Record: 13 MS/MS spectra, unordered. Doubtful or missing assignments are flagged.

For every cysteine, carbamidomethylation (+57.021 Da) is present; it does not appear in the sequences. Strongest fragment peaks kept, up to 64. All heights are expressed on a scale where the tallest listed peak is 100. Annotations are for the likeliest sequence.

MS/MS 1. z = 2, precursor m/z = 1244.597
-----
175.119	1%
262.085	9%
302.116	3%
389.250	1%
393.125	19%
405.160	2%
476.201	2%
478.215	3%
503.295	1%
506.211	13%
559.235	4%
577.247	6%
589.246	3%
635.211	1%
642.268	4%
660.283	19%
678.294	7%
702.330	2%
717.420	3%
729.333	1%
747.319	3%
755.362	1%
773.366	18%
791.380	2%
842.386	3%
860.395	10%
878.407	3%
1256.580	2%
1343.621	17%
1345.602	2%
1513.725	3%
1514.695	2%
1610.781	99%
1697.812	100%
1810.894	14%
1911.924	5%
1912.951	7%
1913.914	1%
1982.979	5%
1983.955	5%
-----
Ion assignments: 175.12 is y1 +R | 389.25 is y3 +TL | 503.30 is y4 +N | 717.42 is y6 +TL | 1256.58 is y10 | 1343.62 is y11 +S | 1513.73 is y13 +GI | 1610.78 is y14 +P | 1697.81 is y15 +S | 1810.89 is y16 +I | 1911.92 is y17 +T | 1982.98 is y18 +A | 262.09 is b2 +TC | 393.13 is b3 +M | 506.21 is b4 +I | 577.25 is b5 +A | 678.29 is b6 +T | 791.38 is b7 +I | 878.41 is b8 +S | 559.24 is b5-H2O | 660.28 is b6-H2O | 773.37 is b7-H2O | 860.40 is b8-H2O | 478.22 is a4 | 405.16 is int. CMI | 476.20 is int. CMIA
Leading candidate: TCMIATISPGISSCEYTLNTLR [99%]
PTMs: only the fixed ones; Molecular formula: C104H174N28O36S3; Protein: Kinesin-like protein KIF2C (KIF2C, Q99661)

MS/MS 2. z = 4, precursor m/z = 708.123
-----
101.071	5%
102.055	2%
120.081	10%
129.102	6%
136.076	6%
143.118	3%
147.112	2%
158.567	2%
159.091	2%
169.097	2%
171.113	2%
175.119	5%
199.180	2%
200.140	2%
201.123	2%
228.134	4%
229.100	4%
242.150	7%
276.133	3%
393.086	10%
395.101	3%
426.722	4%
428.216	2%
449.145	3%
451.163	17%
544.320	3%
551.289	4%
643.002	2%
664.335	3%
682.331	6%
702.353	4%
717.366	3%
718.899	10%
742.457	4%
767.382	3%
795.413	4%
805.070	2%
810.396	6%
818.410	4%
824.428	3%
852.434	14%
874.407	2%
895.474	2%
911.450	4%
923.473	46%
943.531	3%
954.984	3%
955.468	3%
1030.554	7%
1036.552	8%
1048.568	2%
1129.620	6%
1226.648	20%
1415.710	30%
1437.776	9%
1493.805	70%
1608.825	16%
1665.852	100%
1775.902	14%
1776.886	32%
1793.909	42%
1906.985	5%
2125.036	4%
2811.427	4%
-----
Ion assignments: 175.12 is y1 +R | 1226.65 is y10 | 718.90 is y12^2 +PL | 1493.81 is y13 +G | 1608.83 is y14 +D | 1665.85 is y15 +G | 1793.91 is y16 +Q | 1906.99 is y17 +L | 551.29 is b6 | 682.33 is b7 +M | 795.41 is b8 +L | 852.43 is b9 +G | 426.72 is b9^2 | 923.47 is b10 +A | 1036.55 is b11 +L | 824.43 is y15-H2O^2 | 1775.90 is y16-H2O | 1776.89 is y16-NH3 | 2125.04 is b22-H2O | 895.47 is a10 | 143.12 is int. GL-CO | 169.10 is int. PA | 171.11 is int. GL | 242.15 is int. LQ | 101.07 is immonium Q | 102.06 is immonium E
Leading candidate: AATHGLMLGALQGDGPLPAELEELRNR [90%]
PTMs: none; Molecular formula: C121H201N37O39S; Protein: RUS family member 1 (RUSF1, Q96GQ5)

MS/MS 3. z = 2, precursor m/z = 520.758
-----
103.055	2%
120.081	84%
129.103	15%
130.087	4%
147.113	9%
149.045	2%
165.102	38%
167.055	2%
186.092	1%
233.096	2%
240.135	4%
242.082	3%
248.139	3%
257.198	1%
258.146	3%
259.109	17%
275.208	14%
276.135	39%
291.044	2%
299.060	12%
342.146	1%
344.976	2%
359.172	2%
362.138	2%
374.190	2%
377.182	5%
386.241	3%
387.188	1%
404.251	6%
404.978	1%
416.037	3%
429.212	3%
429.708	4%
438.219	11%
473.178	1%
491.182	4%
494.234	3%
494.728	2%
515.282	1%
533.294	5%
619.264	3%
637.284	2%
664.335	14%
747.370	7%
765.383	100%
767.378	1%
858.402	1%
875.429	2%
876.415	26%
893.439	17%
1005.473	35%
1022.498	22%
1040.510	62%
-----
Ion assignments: 147.11 is y1 +K | 275.21 is y2 +K | 404.25 is y3 +E | 533.29 is y4 +E | 664.34 is y5 +M | 765.38 is y6 +T | 893.44 is y7 +Q | 276.14 is b2 +FQ | 377.18 is b3 +T | 129.10 is y1-H2O | 130.09 is y1-NH3 | 257.20 is y2-H2O | 386.24 is y3-H2O | 515.28 is y4-H2O | 258.15 is y4-H2O^2 | 747.37 is y6-H2O | 374.19 is y6-H2O^2 | 875.43 is y7-H2O | 876.42 is y7-NH3 | 438.22 is y7-H2O^2 | 259.11 is b2-NH3 | 359.17 is b3-H2O | 248.14 is a2 | 1040.51 is p | 233.10 is int. TM | 362.14 is int. TME | 387.19 is int. EEK | 491.18 is int. TMEE | 120.08 is immonium F
Leading candidate: FQTMEEKK [99%]
PTMs: none; Molecular formula: C45H73N11O15S; Protein: Large ribosomal subunit protein uL3 (RPL3, P39023)

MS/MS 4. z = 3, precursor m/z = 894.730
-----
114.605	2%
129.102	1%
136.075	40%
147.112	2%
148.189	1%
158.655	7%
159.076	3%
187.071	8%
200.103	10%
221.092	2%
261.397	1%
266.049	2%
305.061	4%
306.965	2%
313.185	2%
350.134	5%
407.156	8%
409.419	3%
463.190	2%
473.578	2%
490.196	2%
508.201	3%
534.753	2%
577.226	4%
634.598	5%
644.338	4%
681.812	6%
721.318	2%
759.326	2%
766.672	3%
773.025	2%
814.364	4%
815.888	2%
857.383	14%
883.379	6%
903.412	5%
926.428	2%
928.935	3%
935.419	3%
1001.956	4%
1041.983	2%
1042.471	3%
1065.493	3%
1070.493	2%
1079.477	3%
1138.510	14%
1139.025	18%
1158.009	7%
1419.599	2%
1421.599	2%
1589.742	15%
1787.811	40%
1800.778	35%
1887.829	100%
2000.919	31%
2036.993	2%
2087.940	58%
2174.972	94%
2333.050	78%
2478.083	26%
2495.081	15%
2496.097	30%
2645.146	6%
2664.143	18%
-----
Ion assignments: 644.34 is y6 | 903.41 is y9 +GSD | 857.38 is y17^2 | 1800.78 is y18 +S | 1887.83 is y19 +S | 2000.92 is y20 +L | 2087.94 is y21 +S | 2174.97 is y22 +S | 1138.51 is y23^2 +T | 2333.05 is y24 +G | 2496.10 is y25 +Y | 187.07 is b2 +DA | 350.13 is b3 +Y | 407.16 is b4 +G | 508.20 is b5 +T | 935.42 is y19-H2O^2 | 1079.48 is y22-NH3^2 | 1158.01 is y24-H2O^2 | 2478.08 is y25-H2O | 490.20 is b5-H2O | 577.23 is b6-H2O | 159.08 is a2 | 221.09 is int. YG | 136.08 is immonium Y
Leading candidate: DAYGTSSLSSSSNSGSYKGSDSSPTPR [90%]
PTMs: none; Molecular formula: C108H168N32O48; Protein: Syntaphilin (SNPH, O15079)

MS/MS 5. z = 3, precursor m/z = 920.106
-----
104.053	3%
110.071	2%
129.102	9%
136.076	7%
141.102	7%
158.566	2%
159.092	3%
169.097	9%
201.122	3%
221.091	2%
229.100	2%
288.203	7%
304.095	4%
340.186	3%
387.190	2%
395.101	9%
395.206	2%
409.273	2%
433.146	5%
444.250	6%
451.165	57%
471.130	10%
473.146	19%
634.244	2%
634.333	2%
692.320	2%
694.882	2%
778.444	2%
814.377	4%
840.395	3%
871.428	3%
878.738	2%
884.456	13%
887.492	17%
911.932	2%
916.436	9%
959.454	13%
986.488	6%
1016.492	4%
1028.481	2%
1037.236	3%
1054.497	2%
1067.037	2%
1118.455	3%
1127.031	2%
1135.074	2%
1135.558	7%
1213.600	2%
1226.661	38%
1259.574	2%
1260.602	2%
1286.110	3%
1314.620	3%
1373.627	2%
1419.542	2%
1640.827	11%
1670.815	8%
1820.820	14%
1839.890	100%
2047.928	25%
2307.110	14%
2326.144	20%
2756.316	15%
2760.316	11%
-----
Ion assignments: 887.49 is y8 | 444.25 is y8^2 | 1226.66 is y11 +PLE | 1640.83 is y15 | 1135.07 is y21^2 | 2326.14 is y22 +G | 304.10 is b3 +MGD | 433.15 is b4 +E | 1118.46 is b11 | 1419.54 is b14 +GED | 104.05 is immonium M
Leading candidate: MGDEGGESELLGEDLPLEPSVTKAER [90%]
PTMs: none; Molecular formula: C115H188N30O46S; Protein: C-Jun-amino-terminal kinase-interacting protein 4 (SPAG9, O60271)

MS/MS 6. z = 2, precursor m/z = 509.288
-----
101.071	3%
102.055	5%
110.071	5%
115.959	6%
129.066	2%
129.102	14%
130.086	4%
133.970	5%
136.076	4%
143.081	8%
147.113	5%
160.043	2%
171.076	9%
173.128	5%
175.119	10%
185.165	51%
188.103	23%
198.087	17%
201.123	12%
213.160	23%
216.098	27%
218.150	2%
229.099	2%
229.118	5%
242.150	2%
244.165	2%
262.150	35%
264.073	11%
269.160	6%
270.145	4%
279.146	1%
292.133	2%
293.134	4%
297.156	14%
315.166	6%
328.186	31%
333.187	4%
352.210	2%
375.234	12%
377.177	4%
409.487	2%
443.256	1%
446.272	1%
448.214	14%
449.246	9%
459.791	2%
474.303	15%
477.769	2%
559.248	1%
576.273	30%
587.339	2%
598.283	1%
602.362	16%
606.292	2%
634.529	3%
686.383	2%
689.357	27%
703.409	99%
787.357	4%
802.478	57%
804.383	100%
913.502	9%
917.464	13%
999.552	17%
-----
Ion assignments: 175.12 is y1 +R | 262.15 is y2 +S | 375.23 is y3 +L | 474.30 is y4 +V | 602.36 is y5 +Q | 703.41 is y6 +T | 352.21 is y6^2 | 802.48 is y7 +V | 216.10 is b2 +NT | 315.17 is b3 +V | 686.38 is y6-NH3 | 443.26 is y8-H2O^2 | 198.09 is b2-H2O | 297.16 is b3-H2O | 188.10 is a2 | 173.13 is int. TV-CO | 185.17 is int. VL-CO | 201.12 is int. TV | 213.16 is int. VL | 101.07 is immonium Q
Leading candidate: NTVTQVLSR [99%]
PTMs: none; Molecular formula: C42H76N14O15; Protein: CTTNBP2 N-terminal-like protein (CTTNBP2NL, Q9P2B4)

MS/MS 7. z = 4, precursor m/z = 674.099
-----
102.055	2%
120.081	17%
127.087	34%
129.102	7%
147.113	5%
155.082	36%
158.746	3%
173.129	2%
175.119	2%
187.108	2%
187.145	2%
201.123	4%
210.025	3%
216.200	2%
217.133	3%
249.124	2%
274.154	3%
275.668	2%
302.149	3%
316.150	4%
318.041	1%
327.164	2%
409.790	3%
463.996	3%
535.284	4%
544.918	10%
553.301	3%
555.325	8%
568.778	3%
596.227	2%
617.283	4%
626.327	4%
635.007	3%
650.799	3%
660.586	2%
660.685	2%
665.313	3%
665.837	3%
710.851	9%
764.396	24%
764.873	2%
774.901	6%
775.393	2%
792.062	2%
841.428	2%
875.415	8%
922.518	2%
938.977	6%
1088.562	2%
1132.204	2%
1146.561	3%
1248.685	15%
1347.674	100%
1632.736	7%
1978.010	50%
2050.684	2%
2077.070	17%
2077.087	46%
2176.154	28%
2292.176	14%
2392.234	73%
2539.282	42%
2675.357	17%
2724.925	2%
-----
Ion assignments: 147.11 is y1 +K | 568.78 is y9^2 | 710.85 is y12^2 +LGN | 774.90 is y13^2 +K | 938.98 is y16^2 +TNL | 626.33 is y16^3 | 1978.01 is y17 +T | 2077.09 is y18 +V | 2176.15 is y19 +V | 1088.56 is y19^2 | 764.40 is y20^3 +D | 2392.23 is y21 +T | 2539.28 is y22 +F | 155.08 is b2 +GP | 302.15 is b3 +F | 617.28 is b6 +TDV | 129.10 is y1-H2O | 127.09 is a2 | 274.15 is a3 | 173.13 is int. VT-CO | 201.12 is int. VT | 249.12 is int. FT | 316.15 is int. TDV | 120.08 is immonium F
Leading candidate: GPFTDVVTTNLKLGNPTDRNVCFK [90%]
PTMs: only the fixed ones; Molecular formula: C118H189N33O37S; Protein: Vesicle-associated membrane protein-associated protein B/C (VAPB, O95292)

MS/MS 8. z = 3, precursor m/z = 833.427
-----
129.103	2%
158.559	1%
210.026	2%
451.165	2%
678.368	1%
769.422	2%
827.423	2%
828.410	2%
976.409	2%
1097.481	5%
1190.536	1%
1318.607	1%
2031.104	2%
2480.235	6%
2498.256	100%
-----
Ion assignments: 976.41 is y7 | 1190.54 is y9 +TL | 1318.61 is y10 +Q | 769.42 is b7 | 827.42 is p-H2O^3 | 2498.26 is p
Leading candidate: LAALRDEPSKVQTLNEQDWER [60%]; or something unlisted [40%]

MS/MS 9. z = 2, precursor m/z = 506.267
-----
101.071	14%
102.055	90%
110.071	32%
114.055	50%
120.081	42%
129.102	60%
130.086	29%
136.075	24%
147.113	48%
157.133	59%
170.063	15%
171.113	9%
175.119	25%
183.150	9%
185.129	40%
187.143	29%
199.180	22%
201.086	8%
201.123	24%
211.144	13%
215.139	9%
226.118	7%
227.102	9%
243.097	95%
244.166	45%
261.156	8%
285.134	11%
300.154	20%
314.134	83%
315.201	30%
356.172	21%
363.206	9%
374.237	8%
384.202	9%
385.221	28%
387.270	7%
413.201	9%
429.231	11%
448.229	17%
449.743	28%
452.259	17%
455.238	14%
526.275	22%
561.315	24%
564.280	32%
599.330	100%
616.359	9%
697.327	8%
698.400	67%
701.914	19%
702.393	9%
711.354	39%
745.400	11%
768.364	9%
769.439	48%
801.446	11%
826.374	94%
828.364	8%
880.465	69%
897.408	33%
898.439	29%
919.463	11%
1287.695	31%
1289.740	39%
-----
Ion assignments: 147.11 is y1 +K | 244.17 is y2 +P | 315.20 is y3 +A | 452.26 is y4 +H | 599.33 is y5 +F | 698.40 is y6 +V | 769.44 is y7 +A | 385.22 is y7^2 | 449.74 is y8^2 +E | 114.06 is b1 +(ac)-A | 243.10 is b2 +E | 314.13 is b3 +A | 413.20 is b4 +V | 697.33 is b6 +FH | 768.36 is b7 +A | 129.10 is y1-H2O | 130.09 is y1-NH3 | 880.47 is y8-H2O | 171.11 is int. AV | 201.09 is int. EA | 285.13 is int. FH | 300.15 is int. EAV | 356.17 is int. FHA | 384.20 is int. VFH | 455.24 is int. AVFH | 102.06 is immonium E | 110.07 is immonium H | 120.08 is immonium F
Leading candidate: (ac)-AEAVFHAPK [99%]
PTMs: acetylation on the N-terminus; Molecular formula: C47H70N12O13; Protein: tRNA-splicing endonuclease subunit Sen2 (TSEN2, Q8NCE0)

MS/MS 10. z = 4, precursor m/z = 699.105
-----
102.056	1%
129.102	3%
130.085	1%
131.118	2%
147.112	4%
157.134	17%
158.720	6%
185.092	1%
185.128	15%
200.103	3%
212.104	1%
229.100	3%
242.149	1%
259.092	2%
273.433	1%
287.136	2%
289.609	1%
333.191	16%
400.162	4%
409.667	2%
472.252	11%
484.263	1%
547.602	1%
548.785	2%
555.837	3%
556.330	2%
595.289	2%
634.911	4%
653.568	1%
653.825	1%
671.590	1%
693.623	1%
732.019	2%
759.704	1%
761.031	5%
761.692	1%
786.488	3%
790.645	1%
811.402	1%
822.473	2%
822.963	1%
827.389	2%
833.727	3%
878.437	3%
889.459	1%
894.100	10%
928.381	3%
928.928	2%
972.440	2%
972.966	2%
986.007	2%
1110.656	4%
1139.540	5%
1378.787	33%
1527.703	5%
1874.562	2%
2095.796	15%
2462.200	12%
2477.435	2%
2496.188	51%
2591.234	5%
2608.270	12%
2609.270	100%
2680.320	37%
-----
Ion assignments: 147.11 is y1 +K | 333.19 is y2 +W | 1527.70 is y13 | 547.60 is y14^3 +L | 732.02 is y19^3 | 761.03 is y20^3 +S | 2496.19 is y22 +SQ | 2609.27 is y23 +I | 2680.32 is y24 +A | 894.10 is y24^3 | 185.13 is b2 +LA | 129.10 is y1-H2O | 130.09 is y1-NH3 | 2591.23 is y23-H2O | 157.13 is a2 | 185.09 is int. PS | 242.15 is int. ALG | 102.06 is immonium E
Leading candidate: LAISQSHLMTALGHTRPSISEDDWK [90%]
PTMs: none; Molecular formula: C121H193N35O39S; Protein: Peroxisomal ATPase PEX1 (PEX1, O43933)

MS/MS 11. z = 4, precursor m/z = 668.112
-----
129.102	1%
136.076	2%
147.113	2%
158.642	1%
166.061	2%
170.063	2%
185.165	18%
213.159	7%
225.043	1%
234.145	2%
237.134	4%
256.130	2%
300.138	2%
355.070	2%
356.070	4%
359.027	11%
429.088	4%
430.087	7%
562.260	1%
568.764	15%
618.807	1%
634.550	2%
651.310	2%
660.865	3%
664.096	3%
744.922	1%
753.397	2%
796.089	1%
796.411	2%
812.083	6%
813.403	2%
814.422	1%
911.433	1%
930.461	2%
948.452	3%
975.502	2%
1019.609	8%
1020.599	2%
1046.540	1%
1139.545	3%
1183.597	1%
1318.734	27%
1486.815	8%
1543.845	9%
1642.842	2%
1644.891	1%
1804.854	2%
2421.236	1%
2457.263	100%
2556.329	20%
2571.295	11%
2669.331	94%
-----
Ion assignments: 147.11 is y1 +K | 234.15 is y2 +S | 1019.61 is y10 | 1318.73 is y13 +PMA | 1486.82 is y15 +PA | 1543.85 is y16 +G | 1644.89 is y17 +T | 796.09 is y24^3 | 2457.26 is y25 +A | 2556.33 is y26 +V | 213.16 is b2 +IV | 1183.60 is b12 | 129.10 is y1-H2O | 814.42 is y17-NH3^2 | 185.17 is a2 | 256.13 is int. PGT | 300.14 is int. APM
Leading candidate: IVAERPGTNSTGPAPMAPPRAPGPLSK [90%]
PTMs: none; Molecular formula: C116H193N35O35S; Protein: Transcription intermediary factor 1-beta (TRIM28, Q13263)

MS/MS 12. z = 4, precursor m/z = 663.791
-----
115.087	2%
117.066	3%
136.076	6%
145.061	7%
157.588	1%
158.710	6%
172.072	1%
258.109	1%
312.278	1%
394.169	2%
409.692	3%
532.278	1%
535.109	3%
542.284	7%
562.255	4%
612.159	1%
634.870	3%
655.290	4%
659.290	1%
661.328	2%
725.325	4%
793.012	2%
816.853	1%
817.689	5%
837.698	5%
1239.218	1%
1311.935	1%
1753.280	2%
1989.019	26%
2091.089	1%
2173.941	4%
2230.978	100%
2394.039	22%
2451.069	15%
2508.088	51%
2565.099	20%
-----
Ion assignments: 2173.94 is y18 | 725.33 is y18^3 | 2394.04 is y20 +GY | 2451.07 is y21 +G | 817.69 is y21^3 | 2508.09 is y22 +G | 2565.10 is y23 +G | 145.06 is b2 +SG | 117.07 is a2 | 659.29 is p-H2O^4 | 172.07 is int. GN | 136.08 is immonium Y
Leading candidate: SGGGGYSQNRWGNNNRDNNNSNNR [60%]; or something unlisted [40%]

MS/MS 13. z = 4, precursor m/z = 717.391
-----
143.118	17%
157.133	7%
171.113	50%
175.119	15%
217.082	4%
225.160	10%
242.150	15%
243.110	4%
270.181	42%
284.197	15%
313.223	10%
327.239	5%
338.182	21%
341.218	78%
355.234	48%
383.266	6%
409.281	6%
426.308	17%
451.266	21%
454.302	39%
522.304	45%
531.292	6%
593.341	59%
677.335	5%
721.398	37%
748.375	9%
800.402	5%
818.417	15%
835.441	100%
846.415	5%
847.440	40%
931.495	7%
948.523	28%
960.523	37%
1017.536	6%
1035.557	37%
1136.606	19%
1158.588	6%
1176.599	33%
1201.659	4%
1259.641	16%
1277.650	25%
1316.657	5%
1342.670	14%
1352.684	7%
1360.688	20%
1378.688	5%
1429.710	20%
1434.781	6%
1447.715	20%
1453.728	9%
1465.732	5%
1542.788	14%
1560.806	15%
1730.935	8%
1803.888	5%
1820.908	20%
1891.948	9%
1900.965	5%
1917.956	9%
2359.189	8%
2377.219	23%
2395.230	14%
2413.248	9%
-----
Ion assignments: 175.12 is y1 +R | 338.18 is y2 +Y | 451.27 is y3 +L | 522.30 is y4 +A | 593.34 is y5 +A | 721.40 is y6 +Q | 835.44 is y7 +N | 948.52 is y8 +L | 1035.56 is y9 +S | 1136.61 is y10 +T | 1352.68 is y12 +DT | 1453.73 is y13 +T | 2413.25 is y22 | 171.11 is b2 +VA | 270.18 is b3 +V | 341.22 is b4 +A | 454.30 is b5 +I | 1201.66 is b12 | 1730.94 is b17 | 818.42 is y7-NH3 | 931.50 is y8-NH3 | 2395.23 is y22-H2O | 143.12 is a2 | 313.22 is a4 | 426.31 is a5 | 217.08 is int. TD | 242.15 is int. AVA | 243.11 is int. NQ | 284.20 is int. VAI | 355.23 is int. AVAI | 677.34 is int. PNRPPD
Leading candidate: VAVAIPNRPPDAVLTDTTSLNQAALYR [99%]
PTMs: none; Molecular formula: C126H208N36O40; Protein: Peroxisomal multifunctional enzyme type 2 (HSD17B4, P51659)

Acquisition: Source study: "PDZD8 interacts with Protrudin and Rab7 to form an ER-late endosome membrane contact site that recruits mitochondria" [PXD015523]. Source organism: Homo sapiens. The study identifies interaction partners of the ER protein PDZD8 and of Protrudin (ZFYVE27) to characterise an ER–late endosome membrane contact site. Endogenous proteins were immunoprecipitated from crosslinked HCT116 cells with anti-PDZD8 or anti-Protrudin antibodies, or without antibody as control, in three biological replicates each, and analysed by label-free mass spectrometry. DSP-crosslinked HCT116 lysates; antibody pull-down on protein G magnetic beads, on-column trypsin digestion, C18 StageTips; 50 cm PepMap column, 140 min gradient, Q Exactive Plus, data-dependent top-10 HCD; MaxQuant/Andromeda peak lists. Cleaved with trypsin. Mass spectrometer: Q Exactive Plus. Fragment peaks have been charge-reduced to 1+ wherever their charge could be determined.